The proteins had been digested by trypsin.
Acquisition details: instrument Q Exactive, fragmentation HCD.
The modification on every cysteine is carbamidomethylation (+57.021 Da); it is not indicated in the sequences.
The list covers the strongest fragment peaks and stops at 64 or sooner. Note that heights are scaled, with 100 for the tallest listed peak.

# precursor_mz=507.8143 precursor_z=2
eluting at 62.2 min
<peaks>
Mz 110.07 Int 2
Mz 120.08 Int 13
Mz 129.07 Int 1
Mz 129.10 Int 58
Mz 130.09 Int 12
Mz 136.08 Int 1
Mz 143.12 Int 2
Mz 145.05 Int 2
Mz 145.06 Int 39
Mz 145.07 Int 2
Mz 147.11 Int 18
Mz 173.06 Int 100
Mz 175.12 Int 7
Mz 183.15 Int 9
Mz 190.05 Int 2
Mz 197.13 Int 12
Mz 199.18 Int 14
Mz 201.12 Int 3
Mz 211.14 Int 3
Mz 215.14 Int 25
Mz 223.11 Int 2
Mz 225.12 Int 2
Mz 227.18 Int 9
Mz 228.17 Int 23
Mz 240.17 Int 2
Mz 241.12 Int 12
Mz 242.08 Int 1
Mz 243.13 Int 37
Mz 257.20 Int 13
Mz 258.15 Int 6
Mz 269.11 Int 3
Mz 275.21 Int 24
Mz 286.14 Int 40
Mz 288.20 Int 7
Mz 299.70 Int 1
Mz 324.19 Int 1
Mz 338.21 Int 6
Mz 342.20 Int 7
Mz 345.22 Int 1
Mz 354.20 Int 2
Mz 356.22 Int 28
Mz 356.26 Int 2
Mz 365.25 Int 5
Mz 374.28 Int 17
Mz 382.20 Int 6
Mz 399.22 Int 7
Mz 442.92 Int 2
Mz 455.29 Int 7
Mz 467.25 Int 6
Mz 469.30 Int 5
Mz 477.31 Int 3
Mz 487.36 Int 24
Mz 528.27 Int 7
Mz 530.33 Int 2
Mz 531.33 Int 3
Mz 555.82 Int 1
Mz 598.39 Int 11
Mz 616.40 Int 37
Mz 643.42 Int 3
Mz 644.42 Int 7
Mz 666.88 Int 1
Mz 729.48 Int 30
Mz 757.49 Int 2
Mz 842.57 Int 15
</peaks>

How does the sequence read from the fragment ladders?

The precursor ion at m/z 507.8143 carries charge 2+, so its neutral mass is 1013.614 Da.

y ions read from the C-terminal end; the starting point is water plus a proton (19.018):
y1 147.11: +128.09 = K
y2 275.21: +128.10 = K
y3 374.28: +99.07 = V
y4 487.36: +113.08 = L/I
y5 616.40: +129.04 = E
y6 729.48: +113.08 = L/I
y7 842.57: +113.09 = L/I
Delta (MH+ - last y): 172.05 = perhaps D + G (order unknown)

b ladder, read from the N-terminal end, beginning with a proton (1.007):
b? 173.06: +172.05 = perhaps D + G (order unknown)
b? 286.14: +113.08 = L/I
b? 399.22: +113.08 = L/I

Reading, N- to C-terminus: [172.05 Da]LLELVKK (unresolved stretches are given as masses). Read L as L or I.

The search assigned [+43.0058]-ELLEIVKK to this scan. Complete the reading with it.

The gap of 172.05 is [+43.0058]-E, calculated 172.048.
Its calculated mass is 1013.612 Da, and the precursor gives 1013.614.

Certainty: 90%
Assigned peaks:
- y(1)-H2O, 129.10
- y(1)-NH3, 130.09
- a(1), 145.06
- y(1), 147.11
- b(1), 173.06
- int. LL-CO, 199.18
- int. LE-CO, 215.14
- int. LE-H2O, 225.12
- int. LL, 227.18
- int. VK, 228.17
- int. LE, 243.13
- y(2)-H2O, 257.20
- a(2), 258.15
- y(2), 275.21
- b(2), 286.14
- y(5)-H2O^2, 299.70
- int. EIV-H2O, 324.19
- int. LLE-H2O, 338.21
- int. EIV, 342.20
- int. LLE, 356.22
- y(6)^2, 365.25
- y(3), 374.28
- b(3), 399.22
- int. LEIV, 455.29
- int. LLEI, 469.30
- y(4), 487.36
- y(5)-H2O, 598.39
- y(5), 616.40
- y(6), 729.48
- y(7), 842.57